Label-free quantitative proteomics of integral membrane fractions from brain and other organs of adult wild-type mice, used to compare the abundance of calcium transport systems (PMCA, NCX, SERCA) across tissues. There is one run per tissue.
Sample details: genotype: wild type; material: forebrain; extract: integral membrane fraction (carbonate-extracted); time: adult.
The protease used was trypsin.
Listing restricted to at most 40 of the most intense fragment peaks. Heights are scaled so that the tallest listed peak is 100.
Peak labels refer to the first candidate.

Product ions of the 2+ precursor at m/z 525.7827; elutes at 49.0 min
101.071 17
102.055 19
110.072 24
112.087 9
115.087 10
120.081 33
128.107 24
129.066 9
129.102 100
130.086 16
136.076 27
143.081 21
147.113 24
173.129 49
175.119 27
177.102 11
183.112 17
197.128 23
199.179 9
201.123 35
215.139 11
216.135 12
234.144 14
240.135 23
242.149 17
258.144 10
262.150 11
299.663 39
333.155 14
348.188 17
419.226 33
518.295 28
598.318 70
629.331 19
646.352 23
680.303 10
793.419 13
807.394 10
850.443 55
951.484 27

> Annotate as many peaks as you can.
- 147.11: y1
- 234.14: y2
- 348.19: y3
- 419.23: y4
- 518.30: y5
- 646.35: y6
- 793.42: y7
- 850.44: y8
- 951.48: y9
- 201.12: b2
- 258.14: b3
- 129.10: y1-H2O
- 130.09: y1-NH3
- 216.14: y2-H2O
- 629.33: y6-NH3
- 183.11: b2-H2O
- 240.14: b3-H2O
- 173.13: a2
- 333.16: int. GFQ
- 101.07: Imm-Q
- 120.08: Imm-F

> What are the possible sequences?
VTGFQVANSK - very strong

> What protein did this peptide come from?
CUB and Sushi multiple domains 2 (Csmd2, V9GX34), residues 3420 to 3429.